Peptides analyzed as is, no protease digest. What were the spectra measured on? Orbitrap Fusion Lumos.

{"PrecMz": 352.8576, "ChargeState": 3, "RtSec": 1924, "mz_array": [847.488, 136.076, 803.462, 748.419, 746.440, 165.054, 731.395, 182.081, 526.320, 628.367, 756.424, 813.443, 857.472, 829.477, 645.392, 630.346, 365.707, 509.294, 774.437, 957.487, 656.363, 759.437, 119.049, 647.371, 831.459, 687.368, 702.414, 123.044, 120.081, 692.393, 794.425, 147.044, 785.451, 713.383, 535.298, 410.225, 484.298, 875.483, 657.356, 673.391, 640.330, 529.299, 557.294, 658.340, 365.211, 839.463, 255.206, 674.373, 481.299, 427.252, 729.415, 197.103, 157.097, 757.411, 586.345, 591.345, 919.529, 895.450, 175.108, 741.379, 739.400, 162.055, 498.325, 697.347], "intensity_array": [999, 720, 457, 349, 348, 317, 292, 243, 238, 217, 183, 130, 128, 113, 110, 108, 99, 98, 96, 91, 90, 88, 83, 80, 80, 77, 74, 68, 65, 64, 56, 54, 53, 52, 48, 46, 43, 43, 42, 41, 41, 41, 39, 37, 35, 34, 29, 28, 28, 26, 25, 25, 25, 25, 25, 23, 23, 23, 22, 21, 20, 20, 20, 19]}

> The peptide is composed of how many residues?
Residues: 9.

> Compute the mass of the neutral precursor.
Neutral mass: 1055.551 Da; formula: (m/z − 1.00728) × 3.

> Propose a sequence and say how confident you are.
1) VGRGRFTTY | 99%

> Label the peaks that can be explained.
182.081 = y1; 957.487 = y8; 157.097 = b2; 526.320 = b5; 673.391 = b6; 774.437 = b7; 875.483 = b8; 509.294 = b5-NH3; 656.363 = b6-NH3; 756.424 = b7-H2O; 757.411 = b7-NH3; 857.472 = b8-H2O; 498.325 = a5; 645.392 = a6; 746.440 = a7; 847.488 = a8; 427.252 = int. GRGR; 120.081 = imm F; 136.076 = imm Y